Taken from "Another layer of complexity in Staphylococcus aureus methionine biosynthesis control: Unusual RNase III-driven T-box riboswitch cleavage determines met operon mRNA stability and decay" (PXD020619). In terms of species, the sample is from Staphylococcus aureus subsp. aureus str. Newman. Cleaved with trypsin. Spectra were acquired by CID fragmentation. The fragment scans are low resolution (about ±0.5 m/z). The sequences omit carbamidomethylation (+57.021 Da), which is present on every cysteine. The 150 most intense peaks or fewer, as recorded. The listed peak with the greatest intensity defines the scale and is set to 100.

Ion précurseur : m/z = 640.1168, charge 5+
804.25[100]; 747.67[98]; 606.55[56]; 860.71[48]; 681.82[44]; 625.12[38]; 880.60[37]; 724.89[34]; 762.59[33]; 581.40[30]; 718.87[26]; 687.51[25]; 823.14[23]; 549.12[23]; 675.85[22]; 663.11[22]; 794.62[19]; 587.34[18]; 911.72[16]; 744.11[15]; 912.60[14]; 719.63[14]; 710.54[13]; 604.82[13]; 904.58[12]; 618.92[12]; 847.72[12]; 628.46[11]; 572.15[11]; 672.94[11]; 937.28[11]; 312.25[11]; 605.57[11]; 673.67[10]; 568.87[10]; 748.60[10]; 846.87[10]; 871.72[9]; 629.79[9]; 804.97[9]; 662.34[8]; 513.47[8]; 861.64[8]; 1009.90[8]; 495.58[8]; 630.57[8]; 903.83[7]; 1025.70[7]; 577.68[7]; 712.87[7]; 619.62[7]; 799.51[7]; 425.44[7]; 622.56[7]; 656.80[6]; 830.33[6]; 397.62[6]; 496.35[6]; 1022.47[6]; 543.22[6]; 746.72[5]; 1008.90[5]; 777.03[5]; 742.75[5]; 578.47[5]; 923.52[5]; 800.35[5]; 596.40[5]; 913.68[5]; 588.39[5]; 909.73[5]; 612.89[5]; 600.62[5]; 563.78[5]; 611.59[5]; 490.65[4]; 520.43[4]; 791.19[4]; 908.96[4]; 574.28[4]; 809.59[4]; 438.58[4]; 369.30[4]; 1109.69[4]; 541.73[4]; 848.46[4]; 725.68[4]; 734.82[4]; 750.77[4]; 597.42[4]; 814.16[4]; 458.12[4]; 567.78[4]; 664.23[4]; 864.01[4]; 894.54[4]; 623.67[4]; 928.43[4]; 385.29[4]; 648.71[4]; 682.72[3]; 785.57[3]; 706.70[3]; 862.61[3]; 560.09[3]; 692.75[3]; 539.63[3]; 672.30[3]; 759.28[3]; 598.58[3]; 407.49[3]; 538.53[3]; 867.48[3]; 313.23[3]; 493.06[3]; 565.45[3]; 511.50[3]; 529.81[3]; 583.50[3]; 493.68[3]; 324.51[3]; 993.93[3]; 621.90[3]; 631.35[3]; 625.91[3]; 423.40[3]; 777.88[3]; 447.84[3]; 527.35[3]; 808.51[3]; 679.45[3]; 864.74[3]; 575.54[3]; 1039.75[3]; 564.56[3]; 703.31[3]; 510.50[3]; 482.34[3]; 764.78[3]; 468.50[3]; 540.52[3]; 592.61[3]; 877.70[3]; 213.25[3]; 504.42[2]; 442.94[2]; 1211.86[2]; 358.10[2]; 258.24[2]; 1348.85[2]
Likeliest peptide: STEDR(+10.01)EALLEGLLDGTIDCIATDHAPHAR(+10.01) [almost certain]
Calculated mass: 3195.5369 Da; Precursor mass error: +3.3 ppm; Backbone bonds with an ion: 11 of 28; Species: Staphylococcus aureus
Ion assignments: 629.79: y11^2 | 687.51: y12^2 | 744.11: y13^2 | 794.62: y14^2 | 823.14: y15^2 | 549.12: y15^3 | 880.60: y16^2 | 587.34: y16^3 | 937.28: y17^2 | 625.12: y17^3 | 681.82: y19^3 | 724.89: y20^3 | 762.59: y21^3 | 513.47: b9^2 | 606.55: b11^2 | 846.87: b16-18^2 | 581.40: b5-18 or y16-18^3 | 663.11: b12^2 or y18^3